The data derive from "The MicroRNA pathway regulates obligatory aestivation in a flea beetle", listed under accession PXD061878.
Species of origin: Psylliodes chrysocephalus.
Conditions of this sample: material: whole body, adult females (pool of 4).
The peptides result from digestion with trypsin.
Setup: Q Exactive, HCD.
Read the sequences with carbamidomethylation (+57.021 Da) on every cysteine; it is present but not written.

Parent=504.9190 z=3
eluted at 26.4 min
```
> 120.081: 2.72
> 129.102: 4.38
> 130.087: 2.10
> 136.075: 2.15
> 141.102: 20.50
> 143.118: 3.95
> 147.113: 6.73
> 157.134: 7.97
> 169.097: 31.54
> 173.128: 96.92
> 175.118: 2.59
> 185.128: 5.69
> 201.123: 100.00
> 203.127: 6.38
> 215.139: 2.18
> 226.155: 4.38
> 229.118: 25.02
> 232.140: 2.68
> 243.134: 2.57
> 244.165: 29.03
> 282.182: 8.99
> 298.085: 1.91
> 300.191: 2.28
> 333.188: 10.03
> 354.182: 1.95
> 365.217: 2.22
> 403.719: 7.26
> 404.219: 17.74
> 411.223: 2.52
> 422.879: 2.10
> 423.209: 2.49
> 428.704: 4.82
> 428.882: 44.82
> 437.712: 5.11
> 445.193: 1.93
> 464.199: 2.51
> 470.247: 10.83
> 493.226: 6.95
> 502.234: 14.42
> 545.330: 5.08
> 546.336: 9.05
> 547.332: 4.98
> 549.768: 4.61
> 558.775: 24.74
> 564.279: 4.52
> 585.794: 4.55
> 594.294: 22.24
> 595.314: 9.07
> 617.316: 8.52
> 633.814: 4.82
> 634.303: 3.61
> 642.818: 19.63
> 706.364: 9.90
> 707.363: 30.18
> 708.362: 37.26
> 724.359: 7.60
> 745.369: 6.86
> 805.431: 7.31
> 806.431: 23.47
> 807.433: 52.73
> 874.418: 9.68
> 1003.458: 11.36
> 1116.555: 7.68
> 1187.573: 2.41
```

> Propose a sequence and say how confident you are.
VEPAIEEQFHTGR, probability 0.99

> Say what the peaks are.
120.081 (F immonium), 175.118 (y1+), 201.123 (a2+), 229.118 (b2+), 232.140 (y2+), 282.182 (int PAI), 333.188 (y3+), 411.223 (int EPAI), 428.704 (y7-H2O++), 428.882 (y11+++), 437.712 (y7++), 470.247 (y4+), 493.226 (y8-H2O++), 502.234 (y8++), 549.768 (y9-H2O++), 558.775 (y9++), 594.294 (y10++), 617.316 (y5+), 633.814 (y11-H2O++), 634.303 (y11-NH3++), 642.818 (y11++), 745.369 (y6+), 874.418 (y7+), 1003.458 (y8+), 1116.555 (y9+), 1187.573 (y10+)